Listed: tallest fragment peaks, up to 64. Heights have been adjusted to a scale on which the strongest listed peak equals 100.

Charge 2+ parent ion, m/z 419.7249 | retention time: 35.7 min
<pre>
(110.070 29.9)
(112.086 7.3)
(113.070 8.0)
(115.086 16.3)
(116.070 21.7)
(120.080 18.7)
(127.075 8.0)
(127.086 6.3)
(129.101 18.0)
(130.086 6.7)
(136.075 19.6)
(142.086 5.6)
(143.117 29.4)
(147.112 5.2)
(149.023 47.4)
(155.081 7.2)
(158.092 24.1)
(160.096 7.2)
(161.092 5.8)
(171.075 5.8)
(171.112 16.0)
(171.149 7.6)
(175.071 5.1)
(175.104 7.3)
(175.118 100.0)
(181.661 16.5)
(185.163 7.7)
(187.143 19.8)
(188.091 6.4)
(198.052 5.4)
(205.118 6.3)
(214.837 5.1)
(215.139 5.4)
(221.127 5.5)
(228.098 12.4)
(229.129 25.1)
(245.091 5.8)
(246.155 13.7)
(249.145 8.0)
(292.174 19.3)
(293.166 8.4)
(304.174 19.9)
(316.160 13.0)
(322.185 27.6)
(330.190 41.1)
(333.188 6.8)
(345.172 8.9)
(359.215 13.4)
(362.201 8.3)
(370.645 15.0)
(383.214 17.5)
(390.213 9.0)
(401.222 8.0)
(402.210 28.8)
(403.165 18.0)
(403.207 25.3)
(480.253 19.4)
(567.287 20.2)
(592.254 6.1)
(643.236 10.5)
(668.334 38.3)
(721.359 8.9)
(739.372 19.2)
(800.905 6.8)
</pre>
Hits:
#1 VATSFSAR	99%
Molecular formula: C36H59N11O12
Mass error: +0.9 ppm
Matched intensity: 36%
Backbone bonds with an ion: 7 of 7
Taxon: Mycobacterium tuberculosis
Fragment matches:
- Imm-R-NH3, 112.086
- Imm-F, 120.080
- a2, 143.117
- y1-NH3, 158.092
- b2, 171.112
- y1, 175.118
- y2-NH3, 229.129
- y2, 246.155
- y3-NH3, 316.160
- y3, 333.188
- y4, 480.253
- y5, 567.287
- y6, 668.334
- y7-H2O, 721.359
- y7, 739.372

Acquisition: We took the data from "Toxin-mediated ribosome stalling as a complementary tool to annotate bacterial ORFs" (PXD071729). Origin (species): Mycobacterium tuberculosis H37Rv. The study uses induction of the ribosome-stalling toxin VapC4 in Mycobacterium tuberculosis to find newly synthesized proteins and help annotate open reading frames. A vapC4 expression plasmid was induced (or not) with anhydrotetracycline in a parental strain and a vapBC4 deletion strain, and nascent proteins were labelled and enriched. Proteolytic enzyme: trypsin. The instrument in this experiment was Orbitrap Eclipse.